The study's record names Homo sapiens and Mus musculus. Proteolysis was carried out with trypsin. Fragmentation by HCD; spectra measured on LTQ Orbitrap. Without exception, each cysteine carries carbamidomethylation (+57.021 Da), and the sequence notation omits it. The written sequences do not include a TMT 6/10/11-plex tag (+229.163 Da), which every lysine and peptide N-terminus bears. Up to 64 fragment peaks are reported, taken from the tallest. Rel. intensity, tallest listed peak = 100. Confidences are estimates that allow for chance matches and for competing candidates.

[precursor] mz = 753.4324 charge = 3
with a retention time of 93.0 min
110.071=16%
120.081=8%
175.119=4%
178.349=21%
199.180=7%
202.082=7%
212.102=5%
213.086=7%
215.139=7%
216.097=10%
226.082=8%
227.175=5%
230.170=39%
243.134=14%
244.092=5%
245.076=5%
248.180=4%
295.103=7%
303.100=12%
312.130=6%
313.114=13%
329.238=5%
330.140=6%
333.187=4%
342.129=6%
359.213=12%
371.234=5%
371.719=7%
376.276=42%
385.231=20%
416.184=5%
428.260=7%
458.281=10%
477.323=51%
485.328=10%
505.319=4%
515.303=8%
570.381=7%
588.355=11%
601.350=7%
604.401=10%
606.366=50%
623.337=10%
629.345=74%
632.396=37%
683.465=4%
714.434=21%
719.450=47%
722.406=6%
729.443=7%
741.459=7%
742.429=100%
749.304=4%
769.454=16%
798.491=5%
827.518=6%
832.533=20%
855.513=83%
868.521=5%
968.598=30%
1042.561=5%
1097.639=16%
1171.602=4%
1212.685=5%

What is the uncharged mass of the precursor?
Neutral mass = 3 × (m/z − 1.00728) = 2257.275 Da.

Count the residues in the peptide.
Peptide length = 16 residues.

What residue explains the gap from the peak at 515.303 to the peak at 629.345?
The residue matching the gap of 114.042 is asparagine (N), residue mass 114.043.

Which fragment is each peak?
376.276: y1
477.323: y2
606.366: y3
719.450: y4
832.533: y5
359.213: b1
458.281: b2
515.303: b3
629.345: b4
742.429: b5
855.513: b6
968.598: b7
1097.639: b8
588.355: y3-18
601.350: a4
714.434: a5
827.518: a6
199.180: internal LL-28
202.082: internal NS
215.139: internal LE-28
216.097: internal SQ
226.082: internal EN-18
227.175: internal LL
243.134: internal LE
244.092: internal EN
312.130: internal NSQ-18
330.140: internal NSQ
230.170: cleaved tag

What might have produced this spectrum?
1) EVGNLLLENSQLLETK, probability 90%

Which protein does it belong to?
C-Jun-amino-terminal kinase-interacting protein 3 (MAPK8IP3, Q9UPT6, Homo sapiens), residues 419 to 434; it is shared, with other genes numbering 1.